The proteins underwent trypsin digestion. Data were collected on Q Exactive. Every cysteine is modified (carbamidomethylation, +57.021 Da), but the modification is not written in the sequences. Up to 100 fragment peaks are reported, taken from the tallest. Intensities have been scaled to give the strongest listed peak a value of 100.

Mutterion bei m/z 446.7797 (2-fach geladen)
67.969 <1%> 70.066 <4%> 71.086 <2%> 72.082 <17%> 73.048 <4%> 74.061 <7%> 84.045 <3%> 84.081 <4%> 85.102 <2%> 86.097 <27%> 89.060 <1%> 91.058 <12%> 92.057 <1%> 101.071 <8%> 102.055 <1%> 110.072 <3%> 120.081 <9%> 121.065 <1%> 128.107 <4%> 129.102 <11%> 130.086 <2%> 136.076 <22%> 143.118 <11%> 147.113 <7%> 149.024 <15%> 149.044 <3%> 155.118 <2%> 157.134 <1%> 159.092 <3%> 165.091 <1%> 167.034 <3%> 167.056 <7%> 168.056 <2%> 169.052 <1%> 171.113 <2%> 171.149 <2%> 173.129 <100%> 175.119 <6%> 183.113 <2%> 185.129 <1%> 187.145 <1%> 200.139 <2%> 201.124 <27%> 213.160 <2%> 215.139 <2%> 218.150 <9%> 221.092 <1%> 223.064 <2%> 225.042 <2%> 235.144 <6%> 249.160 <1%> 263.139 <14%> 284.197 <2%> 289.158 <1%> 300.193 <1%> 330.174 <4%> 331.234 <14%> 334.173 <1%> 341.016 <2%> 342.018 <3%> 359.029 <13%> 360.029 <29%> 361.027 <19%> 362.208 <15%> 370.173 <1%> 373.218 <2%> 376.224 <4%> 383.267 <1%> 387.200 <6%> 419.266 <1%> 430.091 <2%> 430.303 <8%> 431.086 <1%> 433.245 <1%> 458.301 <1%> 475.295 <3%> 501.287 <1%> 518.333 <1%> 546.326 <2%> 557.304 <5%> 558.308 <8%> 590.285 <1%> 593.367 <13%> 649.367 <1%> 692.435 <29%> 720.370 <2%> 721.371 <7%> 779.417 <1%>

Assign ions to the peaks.
147.113,y1 +K
218.150,y2 +A
331.234,y3 +L
430.303,y4 +V
593.367,y5 +Y
692.435,y6 +V
201.124,b2 +TV
300.193,b3 +V
129.102,y1-18
130.086,y1-17
200.139,y2-18
183.113,b2-18
74.061,a1
173.129,a2
157.134,int. LA-28
185.129,int. LA
213.160,int. VL
235.144,int. VY-28
263.139,int. VY
284.197,int. VLA
362.208,int. VVY
376.224,int. YVL
475.295,int. VYVL
72.082,imm. V
84.081,imm. K-17
86.097,imm. L/I
136.076,imm. Y

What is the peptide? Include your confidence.
TVVYVLAK
Confidence: 0.99

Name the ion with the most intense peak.
The signal at m/z 173.129 is annotated a2: the first 2 residues (TV), charge 1+, minus CO.